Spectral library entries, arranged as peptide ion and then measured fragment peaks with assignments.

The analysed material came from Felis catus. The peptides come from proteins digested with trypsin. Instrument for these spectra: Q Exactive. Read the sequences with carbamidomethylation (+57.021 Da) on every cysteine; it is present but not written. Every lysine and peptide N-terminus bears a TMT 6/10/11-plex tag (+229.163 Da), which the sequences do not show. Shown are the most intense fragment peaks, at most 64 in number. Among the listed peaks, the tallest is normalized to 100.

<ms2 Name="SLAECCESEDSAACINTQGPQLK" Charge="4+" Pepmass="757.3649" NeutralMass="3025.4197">
<mass>101.072 102.056 110.072 115.087 133.043 136.076 139.050 155.081 171.076 175.119 178.064 181.060 199.072 216.098 217.083 226.119 230.171 232.075 246.127 248.181 256.092 274.123 283.140 290.080 303.112 314.099 315.687 317.203 324.200 332.110 349.225 350.197 357.740 359.102 376.277 384.709 386.250 388.166 395.703 430.286 489.361 501.324 600.390 602.368 617.418 630.367 699.391 704.898 714.473 748.405 748.896 762.404 771.495 790.398 859.419 882.516 899.554 950.424 1000.597 1079.472 1080.457 1114.643 1166.499 1341.657</mass>
<rel_int>17 36 12 10 58 8 8 8 11 8 11 12 28 10 15 14 65 16 19 12 8 7 10 16 10 8 19 13 9 12 8 8 19 15 100 14 8 8 7 32 55 64 12 10 15 76 11 11 51 11 50 13 82 52 13 9 13 20 14 26 11 13 9 8</rel_int>
<assignment>"Q immonium" "E immonium" "" "" "C(cam) immonium" "" "" "GP internal" "" "" "" "" "ES-H2O internal" "NT internal" "ES internal" "PQ internal" "tag ion" "AC internal" "CI-CO internal" "" "" "CI internal" "QGP internal" "EC internal" "AAC internal" "SED-H2O internal" "" "b1" "" "SED internal" "y4-NH3(2+)" "" "y4(2+)" "" "y1" "" "y5(2+)" "CIN internal" "" "b2" "y2" "b3" "y3-NH3" "a4" "y3" "b4" "" "" "y4" "" "" "a5" "y5" "b5" "" "" "y6" "b6" "y7" "b7" "" "y8" "b8" ""</assignment>
</ms2>
How sure: confident, 99%

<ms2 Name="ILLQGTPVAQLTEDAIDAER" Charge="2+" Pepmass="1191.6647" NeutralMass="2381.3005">
<mass>110.072 116.071 120.081 136.076 138.055 144.065 158.093 159.092 168.066 169.134 175.119 175.157 186.077 188.159 197.129 200.103 204.087 215.140 227.103 230.147 230.170 268.167 274.094 287.132 315.259 328.152 343.255 366.139 375.199 376.275 396.225 428.343 429.264 456.339 490.224 541.431 543.325 569.423 586.448 596.359 669.478 674.346 697.480 754.503 755.495 789.369 811.518 827.547 837.503 855.552 856.541 913.542 1019.476 1051.678 1182.650 1183.130 1184.664 1200.136 1250.724 1259.667 1331.636 1527.766 1528.740 1685.795</mass>
<rel_int>3 3 2 6 100 7 3 2 29 3 32 3 8 5 3 2 29 2 2 2 65 2 3 2 32 2 48 5 42 2 2 5 2 45 3 2 2 24 3 6 5 28 19 12 2 7 6 9 6 19 7 2 2 2 2 3 3 3 2 3 3 15 9 7</rel_int>
<assignment>"" "" "" "" "" "" "y1-NH3" "" "" "PV-CO internal" "y1" "" "" "" "PV internal" "AQ internal" "" "LT internal" "" "" "tag ion" "PVA internal" "" "y2-NH3" "a1" "" "b1" "" "y3" "" "PVAQ internal" "a2" "" "b2" "y4" "a3" "" "b3" "" "" "" "y6" "b4" "b5" "" "y7" "" "" "" "b6" "" "" "y9" "b8" "parent-H2O(2+)" "" "" "" "" "" "y12" "y14" "" ""</assignment>
</ms2>
How sure: confident, 99%